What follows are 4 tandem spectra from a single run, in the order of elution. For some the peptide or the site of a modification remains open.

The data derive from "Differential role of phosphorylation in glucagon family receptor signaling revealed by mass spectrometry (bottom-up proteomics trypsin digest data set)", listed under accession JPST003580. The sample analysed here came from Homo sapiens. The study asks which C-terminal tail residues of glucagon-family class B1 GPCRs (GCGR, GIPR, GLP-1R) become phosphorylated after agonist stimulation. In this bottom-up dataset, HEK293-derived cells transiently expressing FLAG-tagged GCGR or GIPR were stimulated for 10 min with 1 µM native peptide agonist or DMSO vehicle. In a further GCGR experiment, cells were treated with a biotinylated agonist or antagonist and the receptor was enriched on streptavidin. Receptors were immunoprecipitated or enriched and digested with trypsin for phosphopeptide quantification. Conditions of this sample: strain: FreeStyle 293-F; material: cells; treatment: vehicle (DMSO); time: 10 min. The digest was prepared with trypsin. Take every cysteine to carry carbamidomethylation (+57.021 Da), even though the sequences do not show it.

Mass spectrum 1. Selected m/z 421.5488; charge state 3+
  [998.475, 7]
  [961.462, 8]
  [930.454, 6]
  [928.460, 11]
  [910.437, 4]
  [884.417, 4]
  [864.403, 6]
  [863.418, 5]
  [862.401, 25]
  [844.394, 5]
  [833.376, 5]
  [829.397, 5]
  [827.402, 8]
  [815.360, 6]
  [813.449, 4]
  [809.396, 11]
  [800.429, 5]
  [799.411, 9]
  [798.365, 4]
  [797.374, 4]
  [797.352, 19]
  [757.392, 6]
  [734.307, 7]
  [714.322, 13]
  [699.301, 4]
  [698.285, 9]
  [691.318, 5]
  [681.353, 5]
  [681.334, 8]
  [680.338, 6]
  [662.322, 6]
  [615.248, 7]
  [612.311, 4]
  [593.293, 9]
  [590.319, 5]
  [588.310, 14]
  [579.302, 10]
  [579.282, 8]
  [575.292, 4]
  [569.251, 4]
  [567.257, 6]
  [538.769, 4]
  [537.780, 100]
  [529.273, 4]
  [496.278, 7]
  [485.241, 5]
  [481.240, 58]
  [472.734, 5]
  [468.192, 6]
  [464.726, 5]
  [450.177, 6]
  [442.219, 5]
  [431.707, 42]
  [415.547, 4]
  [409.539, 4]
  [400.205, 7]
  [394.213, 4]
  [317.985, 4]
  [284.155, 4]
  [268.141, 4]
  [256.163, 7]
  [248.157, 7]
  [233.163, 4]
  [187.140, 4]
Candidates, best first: none found

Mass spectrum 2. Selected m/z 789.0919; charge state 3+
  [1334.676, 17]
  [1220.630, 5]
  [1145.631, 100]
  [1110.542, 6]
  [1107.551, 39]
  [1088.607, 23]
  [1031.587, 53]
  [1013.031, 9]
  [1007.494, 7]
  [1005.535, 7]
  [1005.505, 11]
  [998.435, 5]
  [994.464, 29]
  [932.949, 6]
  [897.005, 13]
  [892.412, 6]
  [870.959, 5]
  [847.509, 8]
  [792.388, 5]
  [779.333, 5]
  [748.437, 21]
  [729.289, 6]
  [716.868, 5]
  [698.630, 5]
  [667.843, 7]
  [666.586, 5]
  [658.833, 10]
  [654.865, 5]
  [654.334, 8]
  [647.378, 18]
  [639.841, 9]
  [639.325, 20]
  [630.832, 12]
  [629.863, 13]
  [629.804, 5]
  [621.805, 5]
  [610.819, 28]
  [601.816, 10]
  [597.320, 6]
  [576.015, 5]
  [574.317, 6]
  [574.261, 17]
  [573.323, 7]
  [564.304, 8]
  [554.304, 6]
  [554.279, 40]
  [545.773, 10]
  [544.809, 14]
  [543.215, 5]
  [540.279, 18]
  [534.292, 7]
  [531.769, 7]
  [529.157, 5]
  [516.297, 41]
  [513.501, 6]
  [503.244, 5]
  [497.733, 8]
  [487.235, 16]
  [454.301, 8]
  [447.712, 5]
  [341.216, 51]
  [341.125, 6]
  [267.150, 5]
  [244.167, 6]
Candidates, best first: none found

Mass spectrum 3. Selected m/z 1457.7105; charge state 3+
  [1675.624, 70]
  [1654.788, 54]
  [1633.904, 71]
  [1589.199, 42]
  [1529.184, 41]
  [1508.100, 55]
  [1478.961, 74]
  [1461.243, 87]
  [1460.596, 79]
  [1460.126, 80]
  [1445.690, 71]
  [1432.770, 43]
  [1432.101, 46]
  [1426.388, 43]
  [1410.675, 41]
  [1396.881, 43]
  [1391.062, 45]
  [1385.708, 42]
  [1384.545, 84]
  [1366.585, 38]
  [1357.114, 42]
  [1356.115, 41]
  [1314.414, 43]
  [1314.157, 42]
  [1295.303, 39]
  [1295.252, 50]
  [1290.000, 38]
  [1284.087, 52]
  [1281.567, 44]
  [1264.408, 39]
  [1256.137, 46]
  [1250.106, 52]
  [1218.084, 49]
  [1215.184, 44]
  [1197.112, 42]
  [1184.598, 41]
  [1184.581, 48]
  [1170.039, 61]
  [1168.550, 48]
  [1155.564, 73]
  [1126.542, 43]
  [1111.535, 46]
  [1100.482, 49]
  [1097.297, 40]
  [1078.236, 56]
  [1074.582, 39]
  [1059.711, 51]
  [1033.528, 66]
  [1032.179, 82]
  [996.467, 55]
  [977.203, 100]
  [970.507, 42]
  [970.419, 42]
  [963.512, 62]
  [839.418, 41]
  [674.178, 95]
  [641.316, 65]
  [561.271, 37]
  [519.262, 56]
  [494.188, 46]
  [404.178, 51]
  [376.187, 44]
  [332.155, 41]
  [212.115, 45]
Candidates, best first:
1. TSSQVTFPIDFFEHNQQLTDVEFGGNDLLQVYNAQQIK | low, 60%
2. another sequence or form | low, 40%
Matched peaks:
963.512  y8
1432.770  y12
1126.542  y20++
404.178  b4
1168.550  b20++
1218.084  b21++
1356.115  b23++

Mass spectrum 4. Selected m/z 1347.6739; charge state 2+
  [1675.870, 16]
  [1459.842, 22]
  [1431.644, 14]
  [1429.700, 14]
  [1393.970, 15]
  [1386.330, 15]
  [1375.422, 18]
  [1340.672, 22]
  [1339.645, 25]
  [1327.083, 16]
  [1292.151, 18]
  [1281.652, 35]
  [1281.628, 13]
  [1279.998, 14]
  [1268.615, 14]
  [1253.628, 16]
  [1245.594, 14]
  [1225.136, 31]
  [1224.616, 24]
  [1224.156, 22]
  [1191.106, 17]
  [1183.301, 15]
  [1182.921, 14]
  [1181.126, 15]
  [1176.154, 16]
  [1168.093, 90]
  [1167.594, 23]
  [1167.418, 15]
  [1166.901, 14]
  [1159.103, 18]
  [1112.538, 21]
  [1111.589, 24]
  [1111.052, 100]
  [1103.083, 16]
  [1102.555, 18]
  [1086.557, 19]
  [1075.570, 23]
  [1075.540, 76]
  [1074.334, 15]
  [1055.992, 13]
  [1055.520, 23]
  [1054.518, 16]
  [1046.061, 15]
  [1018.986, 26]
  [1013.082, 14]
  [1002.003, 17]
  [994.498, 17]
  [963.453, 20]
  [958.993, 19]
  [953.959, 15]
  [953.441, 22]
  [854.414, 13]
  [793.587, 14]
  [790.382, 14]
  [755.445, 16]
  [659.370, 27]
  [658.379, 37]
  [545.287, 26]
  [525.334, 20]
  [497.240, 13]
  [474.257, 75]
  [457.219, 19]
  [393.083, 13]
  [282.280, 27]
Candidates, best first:
1. LGFHLLCFFMYLYSMILALIND | high, 90%
Molecular formula: C130H192N26O30S3
Error: -4.7 ppm
Protein: Protein cornichon homolog 4 (CNIH4, Q9P003)
Residues whose order the peaks leave open: L1-Y11, L12-I16, N21-D22
Matched peaks:
474.257  y4
545.287  y5
658.379  y6
1429.700  b11
1018.986  b16++
1075.540  b17++
1111.052  b18++
1167.594  b19++
1224.156  b20++
1253.628  y20-H2O++
953.441  b15-H2O++